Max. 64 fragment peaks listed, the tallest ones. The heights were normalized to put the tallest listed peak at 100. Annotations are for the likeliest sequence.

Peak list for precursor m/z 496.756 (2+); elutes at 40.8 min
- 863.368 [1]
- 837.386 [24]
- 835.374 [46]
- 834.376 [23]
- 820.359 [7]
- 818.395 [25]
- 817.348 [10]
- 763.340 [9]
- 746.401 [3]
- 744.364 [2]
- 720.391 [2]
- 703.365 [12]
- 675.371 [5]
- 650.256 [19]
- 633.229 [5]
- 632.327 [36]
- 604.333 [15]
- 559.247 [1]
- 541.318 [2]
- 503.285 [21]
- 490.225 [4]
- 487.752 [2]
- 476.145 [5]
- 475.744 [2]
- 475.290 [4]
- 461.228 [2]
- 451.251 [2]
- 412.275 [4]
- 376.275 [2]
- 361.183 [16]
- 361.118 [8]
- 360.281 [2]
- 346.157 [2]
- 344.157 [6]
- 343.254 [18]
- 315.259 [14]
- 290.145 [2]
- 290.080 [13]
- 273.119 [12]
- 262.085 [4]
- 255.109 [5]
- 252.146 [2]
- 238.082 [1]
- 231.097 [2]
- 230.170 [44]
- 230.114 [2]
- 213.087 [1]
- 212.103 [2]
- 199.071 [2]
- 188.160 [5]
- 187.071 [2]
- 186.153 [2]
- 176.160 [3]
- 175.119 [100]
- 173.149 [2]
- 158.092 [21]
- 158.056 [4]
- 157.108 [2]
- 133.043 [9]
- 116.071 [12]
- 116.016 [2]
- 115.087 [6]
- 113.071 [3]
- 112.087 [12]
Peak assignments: {"y1 +R": 175.12, "y3 +GE": 361.18, "y4 +E": 490.23, "b3 +(+229.16)-AMA": 503.29, "b4 +E": 632.33, "b6 +GE": 818.40, "y1-H2O": 157.11, "y1-NH3": 158.09, "y3-NH3": 344.16, "a3": 475.29, "a4": 604.33, "parent-H2O(2+)": 487.75, "imm(R-NH3)": 112.09, "cleaved tag": 230.17}
Suggested sequence: (+229.16)-AMAEGER
Estimated probability: 60%
Alternative assignments: nothing close
Observed mass: 991.497 Da

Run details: organism=Homo sapiens. Sample details: strain: HEK293; material: cell lysate; treatment: anti-myc co-immunoprecipitation (PMP22 bait); extract: anti-myc immunoprecipitate; method: TMT 6-plex, MudPIT LC-MS/MS. Protease for the digest: trypsin. Method used for fragmentation: HCD.